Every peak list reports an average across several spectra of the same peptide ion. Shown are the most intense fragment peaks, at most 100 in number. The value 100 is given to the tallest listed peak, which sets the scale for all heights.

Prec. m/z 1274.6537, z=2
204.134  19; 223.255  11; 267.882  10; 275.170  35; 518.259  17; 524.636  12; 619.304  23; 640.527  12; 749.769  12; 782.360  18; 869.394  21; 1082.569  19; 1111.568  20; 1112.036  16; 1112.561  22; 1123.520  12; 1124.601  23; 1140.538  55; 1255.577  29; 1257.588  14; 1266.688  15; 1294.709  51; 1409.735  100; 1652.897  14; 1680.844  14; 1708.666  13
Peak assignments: 204.134 y2, 275.170 y3, 518.259 y5, 619.304 y6, 782.360 y7, 869.394 y8, 1082.569 y20^2, 1123.520 y11-17, 1124.601 b10, 1140.538 y11, 1294.709 b12
Peptide candidates:
1. VIDGQINLRDAVNGTISYTNEAGK	probable
Modifications: none
Elemental formula: C108H178N32O39
Matched intensity: 48%
Bonds covered: 10 of 23
From protein: Malate synthase A (aceB, P08997)
Location: 129-152

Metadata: Biological source: Escherichia coli. The technique used to fragment the peptides was HCD.